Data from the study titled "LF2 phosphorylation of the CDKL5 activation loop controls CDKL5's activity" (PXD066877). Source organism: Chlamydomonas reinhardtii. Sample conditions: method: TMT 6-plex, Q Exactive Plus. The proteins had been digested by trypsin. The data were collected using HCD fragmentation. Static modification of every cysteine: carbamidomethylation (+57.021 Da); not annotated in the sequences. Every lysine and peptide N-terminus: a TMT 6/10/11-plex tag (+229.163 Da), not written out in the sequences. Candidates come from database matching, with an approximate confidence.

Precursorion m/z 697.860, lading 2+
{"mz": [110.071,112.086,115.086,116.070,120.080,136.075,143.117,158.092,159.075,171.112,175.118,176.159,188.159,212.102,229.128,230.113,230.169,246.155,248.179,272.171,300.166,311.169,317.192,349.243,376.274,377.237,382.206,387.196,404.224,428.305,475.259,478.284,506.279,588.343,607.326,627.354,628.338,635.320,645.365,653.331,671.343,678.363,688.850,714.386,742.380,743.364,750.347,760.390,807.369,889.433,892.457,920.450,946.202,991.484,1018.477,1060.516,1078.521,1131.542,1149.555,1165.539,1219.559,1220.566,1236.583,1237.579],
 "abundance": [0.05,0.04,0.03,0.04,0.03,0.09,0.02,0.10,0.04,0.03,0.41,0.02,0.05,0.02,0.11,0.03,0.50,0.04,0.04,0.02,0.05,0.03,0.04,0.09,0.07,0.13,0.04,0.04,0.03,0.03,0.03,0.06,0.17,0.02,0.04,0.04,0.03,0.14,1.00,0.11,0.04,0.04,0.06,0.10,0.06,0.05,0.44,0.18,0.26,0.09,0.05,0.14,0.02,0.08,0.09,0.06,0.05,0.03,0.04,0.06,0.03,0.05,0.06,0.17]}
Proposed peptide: FEEN(+0.98)GLASAAR
Conf.: 0.99
Could also be: nothing close
Modified residues: deamidation on N4
Calculated monoisotopic mass: 1393.7040 Da
Explained intensity: 81%
Bond coverage: 10 of 10
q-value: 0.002
Order not shown by the fragments: none
Peak annotations: y7 = 645.365 | cleaved tag = 230.169 | b4 = 750.347 | y1 = 175.118 | b5 = 807.369 | y8 = 760.390 | b2 = 506.279 | b6 = 920.450 | b3 = 635.320 | b1 = 377.237 | y2-17 = 229.128 | y1-17 = 158.092 | y9 = 889.433 | a1 = 349.243 | y10 = 1018.477 | b7 = 991.484 | y8-18 = 742.380 | prec-18(2+) = 688.850 | b8-18 = 1060.516 | a2 = 478.284 | b8 = 1078.521 | y3-17 = 300.166 | a6 = 892.457 | y8-17 = 743.364 | int. AS = 159.075 | y2 = 246.155 | a3 = 607.326 | y4-17 = 387.196 | y3 = 317.192 | b9 = 1149.555 | y7-18 = 627.354 | imm R-17 = 112.086 | y7-17 = 628.338 | y5 = 475.259 | imm F = 120.080 | y4 = 404.224 | b9-18 = 1131.542 | int. GL = 171.112 | int. ASA = 230.113 | y6 = 588.343 | int. ASA-18 = 212.102 | int. GL-28 = 143.117